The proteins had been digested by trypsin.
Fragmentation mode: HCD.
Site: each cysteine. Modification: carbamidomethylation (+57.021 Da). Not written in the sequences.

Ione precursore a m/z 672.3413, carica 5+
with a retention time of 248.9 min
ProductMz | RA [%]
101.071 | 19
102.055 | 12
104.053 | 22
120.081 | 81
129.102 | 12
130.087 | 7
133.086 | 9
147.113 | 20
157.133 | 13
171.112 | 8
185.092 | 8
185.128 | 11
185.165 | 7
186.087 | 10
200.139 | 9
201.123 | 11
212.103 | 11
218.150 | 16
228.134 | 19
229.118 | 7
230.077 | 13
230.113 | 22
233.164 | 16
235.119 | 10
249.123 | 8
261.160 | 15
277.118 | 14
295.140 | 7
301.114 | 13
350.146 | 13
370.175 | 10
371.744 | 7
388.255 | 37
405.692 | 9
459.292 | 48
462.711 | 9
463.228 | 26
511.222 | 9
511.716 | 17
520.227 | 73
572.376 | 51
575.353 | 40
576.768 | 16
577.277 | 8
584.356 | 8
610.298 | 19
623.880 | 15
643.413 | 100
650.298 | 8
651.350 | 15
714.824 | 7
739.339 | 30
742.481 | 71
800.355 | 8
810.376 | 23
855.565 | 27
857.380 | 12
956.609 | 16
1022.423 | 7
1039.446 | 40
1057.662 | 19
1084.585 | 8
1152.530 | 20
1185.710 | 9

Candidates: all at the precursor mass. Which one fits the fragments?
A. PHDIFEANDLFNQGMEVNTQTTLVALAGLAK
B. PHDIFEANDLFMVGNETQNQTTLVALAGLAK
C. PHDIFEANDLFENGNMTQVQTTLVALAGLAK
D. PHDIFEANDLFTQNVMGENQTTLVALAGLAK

Answer: C

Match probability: 0.99
Peak assignments: [(643.413, "y7"), (120.081, "imm F"), (520.227, "b9++"), (742.481, "y8"), (572.376, "y6"), (459.292, "y5"), (1039.446, "b9"), (388.255, "y4"), (739.339, "b6"), (855.565, "y9"), (463.228, "b4"), (810.376, "b7"), (230.113, "TQ internal"), (104.053, "imm M"), (147.113, "y1"), (1152.530, "b10"), (101.071, "imm Q"), (1057.662, "y11"), (610.298, "b5"), (228.134, "QV internal"), (511.716, "b9-NH3++"), (218.150, "y2"), (956.609, "y10"), (576.768, "b10++"), (233.164, "IF-CO internal"), (261.160, "IF internal"), (277.118, "FE internal"), (230.077, "ND internal"), (157.133, "AL-CO internal"), (301.114, "AND internal"), (350.146, "b3"), (857.380, "b15++"), (129.102, "y1-H2O"), (102.055, "imm E"), (201.123, "y2-NH3"), (212.103, "TQ-H2O internal"), (185.128, "AL internal"), (186.087, "AN internal"), (370.175, "b6++"), (235.119, "b2"), (405.692, "b7++"), (1185.710, "y12"), (462.711, "b8++"), (511.222, "b9-H2O++"), (200.139, "y2-H2O"), (650.298, "b11++"), (584.356, "y12-H2O++"), (249.123, "FE-CO internal"), (171.112, "VA internal"), (800.355, "b14++"), (714.824, "b12++"), (229.118, "DI internal"), (1022.423, "b9-NH3"), (371.744, "y8++"), (130.087, "y1-NH3")]